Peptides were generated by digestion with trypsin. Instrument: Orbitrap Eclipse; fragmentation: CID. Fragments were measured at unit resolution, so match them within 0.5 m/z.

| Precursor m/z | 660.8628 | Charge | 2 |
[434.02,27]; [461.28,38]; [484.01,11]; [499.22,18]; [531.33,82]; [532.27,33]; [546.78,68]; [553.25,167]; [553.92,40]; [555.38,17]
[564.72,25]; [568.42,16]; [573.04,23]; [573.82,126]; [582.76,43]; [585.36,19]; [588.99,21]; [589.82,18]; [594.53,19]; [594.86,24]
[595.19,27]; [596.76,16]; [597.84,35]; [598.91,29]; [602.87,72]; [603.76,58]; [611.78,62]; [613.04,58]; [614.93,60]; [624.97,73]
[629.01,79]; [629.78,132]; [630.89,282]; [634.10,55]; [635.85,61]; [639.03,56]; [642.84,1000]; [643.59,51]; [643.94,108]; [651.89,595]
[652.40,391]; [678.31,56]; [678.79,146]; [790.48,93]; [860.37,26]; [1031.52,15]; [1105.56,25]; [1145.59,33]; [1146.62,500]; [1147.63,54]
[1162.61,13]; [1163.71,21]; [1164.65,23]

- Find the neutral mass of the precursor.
  1319.711 Da; that is (m/z − 1.00728) times 2.

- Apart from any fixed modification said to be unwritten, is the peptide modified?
  Yes, namely a TMTpro tag on the N-terminus.

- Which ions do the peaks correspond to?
  461.28 = b1 | 531.33 = y4 | 573.82 = b7^2 | 651.89 = prec-H2O^2 | 790.48 = b4 | 860.37 = y7 | 1031.52 = b6 | 1146.62 = b7 | 1147.63 = b7 isotope

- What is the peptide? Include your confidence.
  (tmtpro)-RAEEQLDR
Certainty: 98%
Close rivals: none in contention

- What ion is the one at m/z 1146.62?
  The ion b7 gives the peak at m/z 1146.62; it corresponds to the first 7 residues (RAEEQLD), charge 1+.

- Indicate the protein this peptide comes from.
  Universal stress protein family (KY5_7544c, A0A291QLY5), residues 207 to 214.

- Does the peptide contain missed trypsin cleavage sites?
  Count: 1. Location: after R1.